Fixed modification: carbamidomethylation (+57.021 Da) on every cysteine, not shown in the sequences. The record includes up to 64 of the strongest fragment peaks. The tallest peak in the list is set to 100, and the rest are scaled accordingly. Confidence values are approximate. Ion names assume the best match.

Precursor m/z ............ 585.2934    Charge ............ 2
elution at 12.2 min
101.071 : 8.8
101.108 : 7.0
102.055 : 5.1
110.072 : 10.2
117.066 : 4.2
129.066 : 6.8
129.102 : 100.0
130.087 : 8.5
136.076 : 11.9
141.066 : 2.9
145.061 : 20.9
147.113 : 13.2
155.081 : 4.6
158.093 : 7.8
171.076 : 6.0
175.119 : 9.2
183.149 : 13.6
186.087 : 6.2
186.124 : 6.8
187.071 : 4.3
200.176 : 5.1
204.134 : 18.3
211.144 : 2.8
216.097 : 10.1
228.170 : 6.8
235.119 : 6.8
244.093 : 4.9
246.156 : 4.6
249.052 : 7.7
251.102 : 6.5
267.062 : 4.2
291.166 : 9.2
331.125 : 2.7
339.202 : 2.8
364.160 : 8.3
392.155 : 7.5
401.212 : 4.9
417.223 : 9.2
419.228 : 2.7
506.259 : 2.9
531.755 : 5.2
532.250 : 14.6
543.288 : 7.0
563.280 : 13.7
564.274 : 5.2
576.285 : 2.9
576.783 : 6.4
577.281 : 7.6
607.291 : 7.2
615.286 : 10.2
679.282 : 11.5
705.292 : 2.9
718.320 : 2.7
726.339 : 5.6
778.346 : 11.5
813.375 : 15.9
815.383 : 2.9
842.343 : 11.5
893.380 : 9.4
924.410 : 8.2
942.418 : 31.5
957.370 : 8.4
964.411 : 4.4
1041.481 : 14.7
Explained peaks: 147.113 y1 +K, 204.134 y2 +G, 291.166 y3 +S, 419.228 y4 +Q, 506.259 y5 +S, 563.280 y6 +G, 726.339 y7 +Y, 813.375 y8 +S, 942.418 y9 +E, 1041.481 y10 +V, 228.170 b2 +KV, 129.102 y1-H2O, 130.087 y1-NH3, 186.124 y2-H2O, 401.212 y4-H2O, 924.410 y9-H2O, 211.144 b2-NH3, 339.202 b3-H2O, 101.108 a1, 200.176 a2, 576.285 precursor-H2O++, 576.783 precursor-NH3++, 101.071 imm. Q, 102.055 imm. E, 136.076 imm. Y, 577.281 precursor-NH3++ isotope
Interpretation: KVESYGSQSGK (0.99)
PTMs: none; Elemental formula: C49H80N14O19; Calculated mass: 1168.5724 Da; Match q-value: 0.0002; Protein match: Peptidyl-prolyl cis-trans isomerase (D9Q98_005891, A0A9D4TWN5); Protein positions: 148-158; Taxon: Chlorella vulgaris; Observed mass: 1168.572 Da; Residues the ladder does not order: none

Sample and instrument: Origin (species): Chlorella vulgaris. Experimental condition: material: whole cells; treatment: spark discharge; extract: pellet; time: directly processed. Proteolysis was carried out with trypsin. These are HCD spectra acquired on Q Exactive.